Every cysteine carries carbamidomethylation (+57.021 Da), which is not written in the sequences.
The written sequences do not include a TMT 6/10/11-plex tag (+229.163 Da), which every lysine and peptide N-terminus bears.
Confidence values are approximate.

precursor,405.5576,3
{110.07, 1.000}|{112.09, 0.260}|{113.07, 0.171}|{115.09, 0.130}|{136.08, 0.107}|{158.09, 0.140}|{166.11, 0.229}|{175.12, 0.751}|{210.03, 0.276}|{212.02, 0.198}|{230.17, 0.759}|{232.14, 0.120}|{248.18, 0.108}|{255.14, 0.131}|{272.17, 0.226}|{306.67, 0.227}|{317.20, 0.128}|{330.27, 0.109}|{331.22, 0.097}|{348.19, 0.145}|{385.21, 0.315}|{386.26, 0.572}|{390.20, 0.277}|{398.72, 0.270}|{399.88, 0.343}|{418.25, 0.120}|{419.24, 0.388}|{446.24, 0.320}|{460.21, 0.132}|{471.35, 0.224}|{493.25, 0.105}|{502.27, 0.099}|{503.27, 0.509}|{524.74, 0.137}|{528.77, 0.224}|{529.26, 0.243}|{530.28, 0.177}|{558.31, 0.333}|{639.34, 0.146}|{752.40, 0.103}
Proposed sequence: SEGHRFPR
Posterior probability: 99%
Monoisotopic mass: 1213.6519 Da | Precursor mass error: -0.8 ppm | Explained intensity: 63% | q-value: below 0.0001 | Protein match: Aminoacylase-1 (Acy1, Q99JW2) | Residues: 130-137 | Taxon: Mus musculus | Measured neutral mass: 1213.651 Da
Fragment matches:
| m/z | ion |
|---|---|
| 110.07 | immonium H |
| 112.09 | immonium R-17 |
| 158.09 | y1-17 |
| 175.12 | y1 |
| 230.17 | tag ion |
| 255.14 | y2-17 |
| 272.17 | y2 |
| 317.20 | b1 |
| 348.19 | y5-17^2+ |
| 385.21 | y6^2+ |
| 390.20 | b5-17^2+ |
| 398.72 | b5^2+ |
| 399.88 | parent-17^3+ |
| 418.25 | a2 |
| 419.24 | y3 |
| 446.24 | b2 |
| 503.27 | b3 |
| 558.31 | y4-17 |
| 752.40 | y6-17 |

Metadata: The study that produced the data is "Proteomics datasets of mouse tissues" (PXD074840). This sample is of Mus musculus origin. Conditions of this sample: strain: C57BL/6N; sex: male and female mixed in TMT set. Protease for the digest: trypsin. Mass spectrometer: Orbitrap Exploris 240. Fragmentation method: HCD.